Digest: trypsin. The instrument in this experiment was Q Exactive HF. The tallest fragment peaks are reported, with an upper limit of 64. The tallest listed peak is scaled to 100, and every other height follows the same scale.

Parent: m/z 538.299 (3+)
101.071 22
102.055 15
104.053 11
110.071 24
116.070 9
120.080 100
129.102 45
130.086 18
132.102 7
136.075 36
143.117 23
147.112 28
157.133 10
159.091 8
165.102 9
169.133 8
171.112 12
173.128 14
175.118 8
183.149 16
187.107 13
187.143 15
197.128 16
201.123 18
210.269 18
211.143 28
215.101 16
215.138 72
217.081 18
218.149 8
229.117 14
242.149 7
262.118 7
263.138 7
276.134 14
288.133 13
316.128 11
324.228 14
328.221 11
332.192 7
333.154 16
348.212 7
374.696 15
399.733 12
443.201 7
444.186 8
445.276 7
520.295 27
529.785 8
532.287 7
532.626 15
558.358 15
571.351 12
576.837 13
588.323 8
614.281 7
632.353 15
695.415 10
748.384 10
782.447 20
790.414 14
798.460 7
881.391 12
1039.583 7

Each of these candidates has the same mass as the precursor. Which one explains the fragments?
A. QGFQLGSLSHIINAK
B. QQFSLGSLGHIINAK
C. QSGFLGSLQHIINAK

Candidate A: QGFQLGSLSHIINAK. Matches (b and y ions) = 12 for A, 7 for B and 8 for C.

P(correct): 99%
Explained peaks: {"147.112": "y(1)", "218.149": "y(2)", "332.192": "y(3)", "445.276": "y(4)", "558.358": "y(5)", "695.415": "y(6)", "348.212": "y(6)++", "782.447": "y(7)", "1039.583": "y(10)", "520.295": "y(10)++", "576.837": "y(11)++", "333.154": "b(3)", "129.102": "y(1)-H2O", "130.086": "y(1)-NH3", "201.123": "y(2)-NH3", "316.128": "b(3)-NH3", "443.201": "b(4)-H2O", "444.186": "b(4)-NH3", "101.071": "a(1)", "532.287": "precursor-H2O+++", "110.071": "imm(H)", "120.080": "imm(F)"}